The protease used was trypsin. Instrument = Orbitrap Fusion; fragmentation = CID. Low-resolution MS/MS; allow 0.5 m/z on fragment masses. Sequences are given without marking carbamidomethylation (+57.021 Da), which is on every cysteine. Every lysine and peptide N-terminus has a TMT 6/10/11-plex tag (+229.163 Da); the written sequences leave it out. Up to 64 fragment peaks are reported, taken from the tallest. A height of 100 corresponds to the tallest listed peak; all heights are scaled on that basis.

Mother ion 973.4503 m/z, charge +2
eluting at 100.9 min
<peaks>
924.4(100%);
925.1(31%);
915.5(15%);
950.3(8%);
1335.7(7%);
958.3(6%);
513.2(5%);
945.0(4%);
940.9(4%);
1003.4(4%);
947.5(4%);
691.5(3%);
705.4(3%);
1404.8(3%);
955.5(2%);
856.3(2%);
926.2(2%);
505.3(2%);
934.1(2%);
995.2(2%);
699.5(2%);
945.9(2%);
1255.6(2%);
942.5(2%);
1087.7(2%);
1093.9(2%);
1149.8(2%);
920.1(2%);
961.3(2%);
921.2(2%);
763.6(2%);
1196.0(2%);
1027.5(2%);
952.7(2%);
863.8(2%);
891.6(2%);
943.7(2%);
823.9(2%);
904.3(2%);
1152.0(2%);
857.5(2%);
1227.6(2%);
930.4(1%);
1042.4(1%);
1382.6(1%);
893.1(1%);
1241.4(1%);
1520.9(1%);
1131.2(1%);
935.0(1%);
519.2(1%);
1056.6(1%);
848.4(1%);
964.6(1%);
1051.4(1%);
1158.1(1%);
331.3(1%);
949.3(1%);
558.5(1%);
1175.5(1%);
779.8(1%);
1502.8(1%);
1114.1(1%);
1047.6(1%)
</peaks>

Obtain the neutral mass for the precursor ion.
(m/z − 1.00728) × 2 = 1944.886 Da.

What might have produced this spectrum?
TLS[Phospho]GEEEAESVGVSSR (high, 98%)

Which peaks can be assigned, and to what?
prec-H3PO4++	924.4
y13	1335.7
y7	691.5
y14-H3PO4	1404.8
y5	505.3
b5-H3PO4	699.5
b9	1255.6

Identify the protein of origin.
BLOC-1-related complex subunit 6 (Borcs6, Q9D6W8), residues 41 to 56.